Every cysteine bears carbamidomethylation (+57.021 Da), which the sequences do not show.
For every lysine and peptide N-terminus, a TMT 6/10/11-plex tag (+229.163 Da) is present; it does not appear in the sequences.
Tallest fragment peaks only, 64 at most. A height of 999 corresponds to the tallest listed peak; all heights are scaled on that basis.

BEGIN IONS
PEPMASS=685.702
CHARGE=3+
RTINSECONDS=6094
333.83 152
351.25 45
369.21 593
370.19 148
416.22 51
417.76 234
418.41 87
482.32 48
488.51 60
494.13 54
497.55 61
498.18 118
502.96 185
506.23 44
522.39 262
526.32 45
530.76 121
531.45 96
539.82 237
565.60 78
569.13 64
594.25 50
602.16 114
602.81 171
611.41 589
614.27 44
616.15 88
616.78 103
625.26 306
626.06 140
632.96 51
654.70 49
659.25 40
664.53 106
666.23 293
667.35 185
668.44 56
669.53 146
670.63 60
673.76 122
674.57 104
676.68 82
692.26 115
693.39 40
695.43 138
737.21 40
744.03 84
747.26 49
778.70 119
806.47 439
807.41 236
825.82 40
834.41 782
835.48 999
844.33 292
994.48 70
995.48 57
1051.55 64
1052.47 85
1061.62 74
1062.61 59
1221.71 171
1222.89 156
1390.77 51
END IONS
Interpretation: LYSVNPTGCPAPSLPPR (99%)
PTMs: only the fixed ones
Chemical formula: C89[13C]4H148N23[15N]O26S
Explained intensity: 60%
Bond coverage: 10 of 16
Species: Paratrimastix pyriformis
Peak annotations: y8 = 834.41; y3 = 369.21; b9^2 = 611.41; b5 = 806.47; y12^2 = 625.26; y6 = 666.23; b14^2 = 844.33; b8-H2O^2 = 522.39; b5 isotope = 807.41; y8^2 = 417.76; b7^2 = 502.96; b9 = 1221.71; b9 isotope = 1222.89; y6^2 = 333.83; y3 isotope = 370.19; b11^2 = 695.43; y9^2 = 498.18; b4 = 692.26; b8^2 = 531.45; b12^2 = 744.03; b8 = 1061.62; y9 = 994.48; y10 = 1051.55; y5 = 569.13; b8 isotope = 1062.61; y4 = 482.32; y3-H2O = 351.25; y10^2 = 526.32; b2 = 506.23; b4 isotope = 693.39

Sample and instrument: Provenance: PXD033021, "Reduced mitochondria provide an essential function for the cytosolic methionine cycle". Biological source: Paratrimastix pyriformis. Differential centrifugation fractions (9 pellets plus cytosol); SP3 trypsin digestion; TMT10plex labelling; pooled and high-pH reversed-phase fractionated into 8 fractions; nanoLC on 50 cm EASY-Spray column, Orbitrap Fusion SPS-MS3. Experimental condition: material: cells; tmt channels: differential centrifugation subcellular fractions (LOPIT). Enzymatic digestion was performed using trypsin. Note that the data were acquired on Orbitrap Fusion with CID fragmentation. Fragment masses are of low resolution, good to about 0.5 m/z.